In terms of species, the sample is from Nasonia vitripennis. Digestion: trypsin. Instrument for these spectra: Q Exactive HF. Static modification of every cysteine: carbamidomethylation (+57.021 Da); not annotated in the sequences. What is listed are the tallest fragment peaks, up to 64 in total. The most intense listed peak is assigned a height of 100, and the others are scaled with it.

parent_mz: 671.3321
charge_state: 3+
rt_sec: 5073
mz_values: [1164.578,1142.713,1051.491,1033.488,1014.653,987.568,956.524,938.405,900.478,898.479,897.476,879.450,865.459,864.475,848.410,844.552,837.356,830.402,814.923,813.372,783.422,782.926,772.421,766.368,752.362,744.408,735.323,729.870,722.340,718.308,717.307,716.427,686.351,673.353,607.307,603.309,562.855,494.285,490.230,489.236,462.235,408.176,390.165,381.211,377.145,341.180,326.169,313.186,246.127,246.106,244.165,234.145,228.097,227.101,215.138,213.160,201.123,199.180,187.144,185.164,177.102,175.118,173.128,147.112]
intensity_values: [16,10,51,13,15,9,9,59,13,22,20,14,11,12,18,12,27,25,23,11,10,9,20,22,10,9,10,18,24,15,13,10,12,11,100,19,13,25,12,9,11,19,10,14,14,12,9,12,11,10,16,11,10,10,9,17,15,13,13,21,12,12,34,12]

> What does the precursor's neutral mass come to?
Taking the proton mass 1.00728 off the m/z and then multiplying by 3 gives 2010.974 Da.

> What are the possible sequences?
SGTIFDNILLTDDPEYAK - secure

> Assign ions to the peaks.
607.307 → y5
938.405 → y8
1051.491 → y9
837.356 → y7
830.402 → b8-18
722.340 → y6
848.410 → b8
1164.578 → y10
718.308 → b7-17
201.123 → y2-17
381.211 → y3
377.145 → int FDN
717.307 → b7-18
187.144 → int TI-28
1033.488 → y9-18
147.112 → y1
341.180 → b4-18
490.230 → int IFDN
390.165 → int PEY
228.097 → b3-18
246.106 → b3
227.101 → int PE
735.323 → b7
215.138 → int TI

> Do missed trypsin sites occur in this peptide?
No site was missed.

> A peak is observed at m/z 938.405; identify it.
Peak m/z 938.405 -> y8: the last 8 residues (TDDPEYAK), charge 1+.

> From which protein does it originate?
Calreticulin (A0A7M6UNP1), residues 322 to 339 (other genes whose proteins hold it: 1).

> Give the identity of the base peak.
Peak m/z 607.307 -> y5: the last 5 residues (PEYAK), charge 1+.